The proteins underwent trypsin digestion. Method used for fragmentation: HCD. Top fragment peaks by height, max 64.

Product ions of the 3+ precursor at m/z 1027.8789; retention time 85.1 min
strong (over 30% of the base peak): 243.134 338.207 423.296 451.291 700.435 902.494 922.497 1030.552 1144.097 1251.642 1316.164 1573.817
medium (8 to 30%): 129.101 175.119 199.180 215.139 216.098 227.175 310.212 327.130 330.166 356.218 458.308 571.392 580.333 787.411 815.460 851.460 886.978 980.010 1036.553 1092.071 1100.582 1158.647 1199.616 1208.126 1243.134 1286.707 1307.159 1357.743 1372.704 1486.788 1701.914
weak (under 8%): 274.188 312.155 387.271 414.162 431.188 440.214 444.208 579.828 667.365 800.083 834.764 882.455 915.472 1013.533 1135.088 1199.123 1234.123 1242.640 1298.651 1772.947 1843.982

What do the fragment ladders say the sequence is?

The precursor m/z of 1027.8789 at charge 3+ translates to a neutral mass of 3080.615 Da.

y ladder as read from the C-terminus, with water plus a proton (19.018) as the base:
y1 175.119: +156.101 = R
y2 274.188: +99.069 = V
y3 387.271: +113.083 = L/I
y4 458.308: +71.037 = A
y5 571.392: +113.084 = L/I
y6 700.435: +129.043 = E
y7 815.460: +115.025 = D
y8 902.494: +87.034 = S
y9 1030.552: +128.058 = Q
y10 1158.647: +128.095 = K
y11 1286.707: +128.060 = Q
y12 1357.743: +71.036 = A
y13 1486.788: +129.045 = E
y14 1573.817: +87.029 = S
y15 1701.914: +128.097 = K
y16 1772.947: +71.033 = A
y17 1843.982: +71.035 = A
Step from the final y ion to the whole peptide (MH+): 1237.64 = a gap, not read here

b-ion ladder, read starting at the N-terminus, from a single proton (1.007):
b? 338.207: +337.200 = a gap, not read here
b? 451.291: +113.084 = L/I
b? 580.333: +129.042 = E
b? 667.365: +87.032 = S
b? 882.455: +215.090 = maybe N + T, or Q + S; order not shown

Between the cleavages of b 882.455 and y 1843.982, by the precursor mass: 356.19 = a gap, not read here

These steps get as far as [gap 337.200]LES[gap 215.090][gap 356.19]AAKSEAQKQSDELALVR, leaving the gaps open. Each L may be isoleucine.

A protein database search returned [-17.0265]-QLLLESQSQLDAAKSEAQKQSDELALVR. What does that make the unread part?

337.200 = [-17.0265]-QLL (calculated 337.200)
215.090 = QS (calculated 215.091)
356.19 = QLD (calculated 356.170)
Peptide mass: 3080.599 Da (calculated).

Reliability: 99%
Annotation: 175.119 (y1), 199.180 (int(LL-CO)), 215.139 (int(LE-CO)), 216.098 (int(SQ)), 227.175 (int(LL)), 243.134 (int(LE)), 274.188 (y2), 310.212 (a3), 312.155 (int(LES-H2O)), 330.166 (int(LES)), 338.207 (b3), 356.218 (int(LLE)), 387.271 (y3), 423.296 (a4), 431.188 (int(SQSQ)), 444.208 (int(SQLD)), 451.291 (b4), 458.308 (y4), 571.392 (y5), 579.828 (y10(2+)), 580.333 (b5), 667.365 (b6), 700.435 (y6), 787.411 (y14(2+)), 815.460 (y7), 851.460 (y15(2+)), 882.455 (b8), 886.978 (y16(2+)), 902.494 (y8), 915.472 (y25(3+)), 922.497 (y17(2+)), 980.010 (y18(2+)), 1013.533 (y9-NH3), 1030.552 (y9), 1036.553 (y19(2+)), 1092.071 (y20-NH3(2+)), 1100.582 (y20(2+)), 1135.088 (y21-H2O(2+)), 1144.097 (y21(2+)), 1158.647 (y10), 1199.123 (y22-H2O(2+)), 1199.616 (y22-NH3(2+)), 1208.126 (y22(2+)), 1242.640 (y23-H2O(2+)), 1243.134 (y23-NH3(2+)), 1251.642 (y23(2+)), 1286.707 (y11), 1307.159 (y24-H2O(2+)), 1316.164 (y24(2+)), 1357.743 (y12), 1372.704 (y25(2+)), 1486.788 (y13), 1573.817 (y14), 1701.914 (y15), 1772.947 (y16), 1843.982 (y17)